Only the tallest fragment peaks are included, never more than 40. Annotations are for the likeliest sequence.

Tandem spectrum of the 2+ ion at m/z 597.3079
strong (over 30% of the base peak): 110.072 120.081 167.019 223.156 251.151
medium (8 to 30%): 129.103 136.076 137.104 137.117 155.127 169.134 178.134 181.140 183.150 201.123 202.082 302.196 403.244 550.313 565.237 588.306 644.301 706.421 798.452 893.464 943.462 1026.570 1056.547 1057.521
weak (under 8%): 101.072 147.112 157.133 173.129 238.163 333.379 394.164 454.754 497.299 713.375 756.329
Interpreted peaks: 155.127 y1 | 302.196 y2 | 403.244 y3 | 550.313 y4 | 713.375 y5 | 943.462 y7 | 1056.547 y8 | 251.151 b2 | 644.301 b5 | 137.117 y1-H2O | 223.156 a2 | 588.306 parent-H2O++ | 394.164 TEY internal | 110.072 imm. H | 120.081 imm. F | 136.076 imm. Y
First choice: HLTEYFTFK[+8.0142]
Estimated confidence: very high
Runners-up: -
Precursor error: +0.4 ppm; Matched intensity: 64%; Bonds covered: 7 of 8; Stretches of unproven order: T3-E4

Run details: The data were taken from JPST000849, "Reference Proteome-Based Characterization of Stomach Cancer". Sample source (organism): Homo sapiens. Experimental condition: strain: SNU-1; material: cells; health: stomach cancer; fraction: fraction 7. The proteins had been digested by trypsin. Spectra were recorded on Q Exactive using HCD fragmentation.